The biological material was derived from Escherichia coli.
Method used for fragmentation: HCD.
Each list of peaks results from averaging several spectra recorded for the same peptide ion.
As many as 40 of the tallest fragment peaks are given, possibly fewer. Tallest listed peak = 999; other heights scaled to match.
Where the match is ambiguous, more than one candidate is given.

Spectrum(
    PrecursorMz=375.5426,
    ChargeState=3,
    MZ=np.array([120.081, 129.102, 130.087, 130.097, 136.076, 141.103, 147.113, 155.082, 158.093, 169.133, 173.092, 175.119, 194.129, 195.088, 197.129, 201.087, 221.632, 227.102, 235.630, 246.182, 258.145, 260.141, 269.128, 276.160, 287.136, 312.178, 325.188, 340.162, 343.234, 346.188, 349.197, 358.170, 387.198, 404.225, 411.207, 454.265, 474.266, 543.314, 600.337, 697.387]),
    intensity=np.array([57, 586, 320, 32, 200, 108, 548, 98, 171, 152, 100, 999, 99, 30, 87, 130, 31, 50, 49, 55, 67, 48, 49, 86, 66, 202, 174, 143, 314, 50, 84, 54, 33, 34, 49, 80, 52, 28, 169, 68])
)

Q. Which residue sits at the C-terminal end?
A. Lysine, symbol K.

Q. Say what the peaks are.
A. y(1)-H2O (129.102), y(1)-NH3 (130.087), y(1) (147.113), y(2) (246.182), b(2) (260.141), y(3) (343.234), y(7)^2 (349.197), b(4)-NH3 (411.207), y(4)-H2O (454.265), y(5) (543.314), y(6) (600.337), y(7) (697.387)

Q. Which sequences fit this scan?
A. MKPAPGAEPVK (firm, 99%)

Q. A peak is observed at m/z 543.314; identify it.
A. Peak m/z 543.314 -> y(5): the last 5 residues (AEPVK), charge 1+.

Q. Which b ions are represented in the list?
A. b2.